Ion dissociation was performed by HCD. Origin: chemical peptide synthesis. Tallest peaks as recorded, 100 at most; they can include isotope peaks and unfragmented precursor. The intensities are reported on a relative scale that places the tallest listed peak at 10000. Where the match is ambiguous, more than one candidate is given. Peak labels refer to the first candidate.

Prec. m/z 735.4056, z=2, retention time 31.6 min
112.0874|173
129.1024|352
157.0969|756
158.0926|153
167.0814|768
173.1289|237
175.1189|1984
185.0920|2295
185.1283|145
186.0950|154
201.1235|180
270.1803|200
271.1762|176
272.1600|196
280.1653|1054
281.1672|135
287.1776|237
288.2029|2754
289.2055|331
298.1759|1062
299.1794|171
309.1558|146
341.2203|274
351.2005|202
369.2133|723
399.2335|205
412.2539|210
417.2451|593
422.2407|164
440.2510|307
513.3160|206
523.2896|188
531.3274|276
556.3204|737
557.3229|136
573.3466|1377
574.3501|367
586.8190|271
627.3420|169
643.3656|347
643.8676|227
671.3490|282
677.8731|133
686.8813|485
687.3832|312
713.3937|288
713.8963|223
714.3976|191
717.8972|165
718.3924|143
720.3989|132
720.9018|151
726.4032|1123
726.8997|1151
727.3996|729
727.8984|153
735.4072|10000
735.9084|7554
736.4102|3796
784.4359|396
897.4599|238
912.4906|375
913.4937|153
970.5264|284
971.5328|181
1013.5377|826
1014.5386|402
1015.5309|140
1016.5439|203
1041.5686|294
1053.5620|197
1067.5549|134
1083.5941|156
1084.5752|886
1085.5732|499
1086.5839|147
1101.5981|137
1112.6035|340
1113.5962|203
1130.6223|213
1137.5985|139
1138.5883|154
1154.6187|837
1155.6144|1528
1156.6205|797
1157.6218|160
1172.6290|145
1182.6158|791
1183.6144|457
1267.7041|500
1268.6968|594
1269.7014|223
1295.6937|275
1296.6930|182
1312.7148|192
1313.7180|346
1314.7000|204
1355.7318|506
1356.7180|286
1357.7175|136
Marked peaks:
- y1, 175.1189
- y2, 288.2029
- y3, 417.2451
- y4, 573.3466
- y9, 1101.5981
- y10, 1172.6290
- y10^2, 586.8190
- y11^2, 643.3656
- y12^2, 686.8813
- b2, 185.0920
- b3, 298.1759
- b4, 369.2133
- b5, 440.2510
- b9, 897.4599
- b10, 1053.5620
- b11, 1182.6158
- b12, 1295.6937
- y1-NH3, 158.0926
- y2-NH3, 271.1762
- y3-H2O, 399.2335
- y4-NH3, 556.3204
- y5-NH3, 671.3490
- y6-NH3, 784.4359
- y7-NH3, 912.4906
- y8-NH3, 1013.5377
- y9-H2O, 1083.5941
- y9-NH3, 1084.5752
- y10-H2O, 1154.6187
- y10-NH3, 1155.6144
- y11-H2O, 1267.7041
- y11-NH3, 1268.6968
- y12-NH3, 1355.7318
- y12-H2O^2, 677.8731
- b2-H2O, 167.0814
- b3-H2O, 280.1653
- b4-H2O, 351.2005
- b5-H2O, 422.2407
- b6-H2O, 523.2896
- a2, 157.0969
- a3, 270.1803
- a4, 341.2203
- a5, 412.2539
- parent-H2O^2, 726.4032
- parent-NH3^2, 726.8997
- parent^2, 735.4072
- internal SI-CO, 173.1289
- internal IA, 185.1283
- internal SI, 201.1235
- internal SIA, 272.1600
- imm. R-NH3, 112.0874
- b2 M+1, 186.0950
- b3-H2O M+1, 281.1672
- y2 M+1, 289.2055
- b3 M+1, 299.1794
- y4-NH3 M+1, 557.3229
- y4 M+1, 574.3501
- y11^2 M+1, 643.8676
- y12^2 M+1, 687.3832
- parent-NH3^2 M+1, 727.3996
- parent-NH3^2 M+2, 727.8984
- parent^2 M+1, 735.9084
- parent^2 M+2, 736.4102
- y7-NH3 M+1, 913.4937
- y8-NH3 M+1, 1014.5386
- y9-NH3 M+1, 1085.5732
- y9-NH3 M+2, 1086.5839
- y10-NH3 M+1, 1156.6205
- y10-NH3 M+2, 1157.6218
- b11 M+1, 1183.6144
- y11-NH3 M+1, 1269.7014
- b12 M+1, 1296.6930
Candidates, best first:
1. PSIAATQLDRELR	firm
Mods: none
Calculated monoisotopic mass: 1468.7998 Da
Bond coverage: 9 of 12
Observed mass: 1468.797 Da